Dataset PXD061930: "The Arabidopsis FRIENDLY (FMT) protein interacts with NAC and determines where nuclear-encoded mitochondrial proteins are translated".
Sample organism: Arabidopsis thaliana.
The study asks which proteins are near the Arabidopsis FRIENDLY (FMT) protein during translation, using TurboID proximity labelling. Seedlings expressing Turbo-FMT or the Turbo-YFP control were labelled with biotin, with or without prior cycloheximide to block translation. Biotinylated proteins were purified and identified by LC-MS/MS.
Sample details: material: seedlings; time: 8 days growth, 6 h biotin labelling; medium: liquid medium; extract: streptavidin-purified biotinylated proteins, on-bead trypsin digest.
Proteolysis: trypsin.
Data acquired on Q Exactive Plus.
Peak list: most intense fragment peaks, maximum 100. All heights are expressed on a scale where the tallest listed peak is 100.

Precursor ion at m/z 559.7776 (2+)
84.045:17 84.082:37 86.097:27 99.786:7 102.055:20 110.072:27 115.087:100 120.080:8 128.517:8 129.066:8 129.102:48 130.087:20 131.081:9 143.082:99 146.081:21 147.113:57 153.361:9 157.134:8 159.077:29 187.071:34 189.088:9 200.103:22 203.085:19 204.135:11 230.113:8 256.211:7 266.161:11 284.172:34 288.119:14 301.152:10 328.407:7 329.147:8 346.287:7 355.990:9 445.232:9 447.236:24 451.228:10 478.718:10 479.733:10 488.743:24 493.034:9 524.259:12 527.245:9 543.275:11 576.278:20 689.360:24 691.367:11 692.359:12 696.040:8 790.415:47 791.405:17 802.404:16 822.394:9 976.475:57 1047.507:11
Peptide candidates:
1. AAGETLEYHK (very high, 99%)
Modifications: none; Molecular formula: C49H75N13O17; Theoretical neutral mass: 1117.5404 Da; Share of listed intensity explained: 77%; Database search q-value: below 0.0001; Observed mass: 1117.541 Da
Fragment annotation: 84.045 [immonium E-H2O]; 84.082 [immonium K-NH3]; 86.097 [immonium L/I]; 102.055 [immonium E]; 110.072 [immonium H]; 115.087 [a_2]; 129.066 [int. AG]; 129.102 [y_1-H2O]; 130.087 [y_1-NH3]; 143.082 [b_2]; 147.113 [y_1]; 159.077 [int. GE-CO]; 187.071 [int. GE]; 200.103 [b_3]; 266.161 [y_2-H2O]; 284.172 [y_2]; 288.119 [int. GET]; 301.152 [a_4]; 329.147 [b_4]; 447.236 [y_3]; 451.228 [y_7-H2O++]; 479.733 [y_8-H2O++]; 488.743 [y_8++]; 524.259 [y_9++]; 543.275 [b_6]; 576.278 [y_4]; 689.360 [y_5]; 790.415 [y_6]; 976.475 [y_8]; 1047.507 [y_9]